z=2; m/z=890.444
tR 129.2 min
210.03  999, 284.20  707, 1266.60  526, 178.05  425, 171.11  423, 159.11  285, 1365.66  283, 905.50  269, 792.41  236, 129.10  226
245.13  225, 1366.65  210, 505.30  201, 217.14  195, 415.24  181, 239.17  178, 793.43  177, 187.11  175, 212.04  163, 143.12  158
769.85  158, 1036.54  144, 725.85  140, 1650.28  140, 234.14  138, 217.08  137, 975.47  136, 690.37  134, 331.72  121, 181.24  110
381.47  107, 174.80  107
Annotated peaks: 129.10: y1-H2O; 143.12: a2; 171.11: b2; 217.08: internal-DT; 217.14: internal-IM-CO; 234.14: y2; 245.13: internal-IM; 284.20: b3; 415.24: b4; 505.30: y5; 792.41: y8; 905.50: y9; 1036.54: y10; 1266.60: y12; 1365.66: y13
First choice: VAIMVDDMIDTAGTISK
Assignment confidence: confident, 99%
Close rivals: n/a
Chemical formula: C75H130N18O27S2
Calculated mass: 1778.8794 Da
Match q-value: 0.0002
Neutral mass: 1778.873 Da
Stretches of unproven order: V1-A2, D10-A12, G13-I15, S16-K17

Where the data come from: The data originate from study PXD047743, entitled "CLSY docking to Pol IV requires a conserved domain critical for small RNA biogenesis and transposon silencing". The sample derives from Arabidopsis thaliana. Immunoprecipitation and mass spectrometry of Pol IV complexes from Arabidopsis flowers. NRPD1-3xFLAG variants (wild type, CYC to AAA, YPMF to AAAA) were expressed in nrpd1-3 mutants to test association with CLSY proteins. Non-transgenic wild type controls were used for CLSY IPs. Conditions of this sample: material: flowers, immunoprecipitated. Digest: trypsin. The instrument in this experiment was Q Exactive.